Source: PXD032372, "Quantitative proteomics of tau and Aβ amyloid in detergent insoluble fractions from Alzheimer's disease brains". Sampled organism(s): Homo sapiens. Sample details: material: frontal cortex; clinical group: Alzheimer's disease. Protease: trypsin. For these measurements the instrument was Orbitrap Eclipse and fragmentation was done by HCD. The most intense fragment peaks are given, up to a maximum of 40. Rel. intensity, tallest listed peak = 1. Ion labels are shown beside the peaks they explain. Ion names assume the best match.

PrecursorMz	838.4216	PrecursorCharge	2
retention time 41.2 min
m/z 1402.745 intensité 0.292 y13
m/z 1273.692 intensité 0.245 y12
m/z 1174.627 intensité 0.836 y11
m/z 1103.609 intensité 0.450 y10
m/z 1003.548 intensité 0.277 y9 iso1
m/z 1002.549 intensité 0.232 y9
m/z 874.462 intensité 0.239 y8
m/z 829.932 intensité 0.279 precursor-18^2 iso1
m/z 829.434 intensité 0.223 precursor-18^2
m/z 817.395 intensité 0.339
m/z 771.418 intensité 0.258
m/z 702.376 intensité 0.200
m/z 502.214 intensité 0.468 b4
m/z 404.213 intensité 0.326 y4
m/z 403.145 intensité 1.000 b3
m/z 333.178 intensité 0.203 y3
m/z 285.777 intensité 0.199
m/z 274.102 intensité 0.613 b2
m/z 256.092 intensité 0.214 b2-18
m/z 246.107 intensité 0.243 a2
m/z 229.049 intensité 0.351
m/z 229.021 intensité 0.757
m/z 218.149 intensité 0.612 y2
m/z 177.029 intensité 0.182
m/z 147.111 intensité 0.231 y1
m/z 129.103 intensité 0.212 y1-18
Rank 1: [+57.0215]-SEEVATKEELVADAK
Est. probability: 0.65
Other candidates: SE[+57.0215]EVATKEELVADAK (confidence 0.05)
Observed mass: 1674.829 Da